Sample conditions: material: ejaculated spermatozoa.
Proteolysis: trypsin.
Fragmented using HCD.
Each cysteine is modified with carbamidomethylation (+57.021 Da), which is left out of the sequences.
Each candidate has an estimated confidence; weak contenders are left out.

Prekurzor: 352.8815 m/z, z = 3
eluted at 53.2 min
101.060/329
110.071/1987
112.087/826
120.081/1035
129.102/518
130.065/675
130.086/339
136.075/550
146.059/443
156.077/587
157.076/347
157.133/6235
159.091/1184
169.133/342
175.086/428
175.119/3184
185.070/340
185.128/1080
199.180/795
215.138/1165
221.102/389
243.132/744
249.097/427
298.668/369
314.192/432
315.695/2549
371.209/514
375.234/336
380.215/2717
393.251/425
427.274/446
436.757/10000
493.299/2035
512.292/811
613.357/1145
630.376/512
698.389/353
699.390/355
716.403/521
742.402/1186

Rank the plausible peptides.
ALIEWIRR
Confidence: high, 99%
Other candidates: none

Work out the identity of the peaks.
112.09 (immonium R-NH3) | 157.13 (a2) | 159.09 (immonium W) | 175.12 (y1) | 185.13 (b2) | 215.14 (internal IE-CO) | 243.13 (internal IE) | 314.19 (y2-NH3) | 315.70 (y4^2) | 371.21 (y5-H2O^2) | 380.22 (y5^2) | 427.27 (y3-NH3) | 436.76 (y6^2) | 493.30 (y7^2) | 613.36 (y4-NH3) | 630.38 (y4) | 742.40 (y5-NH3)

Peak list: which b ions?
b2.

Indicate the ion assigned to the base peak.
What appears at m/z 436.757 is y6^2, namely the last 6 residues (IEWIRR), charge 2+.

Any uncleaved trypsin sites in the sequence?
missed=1; after R7.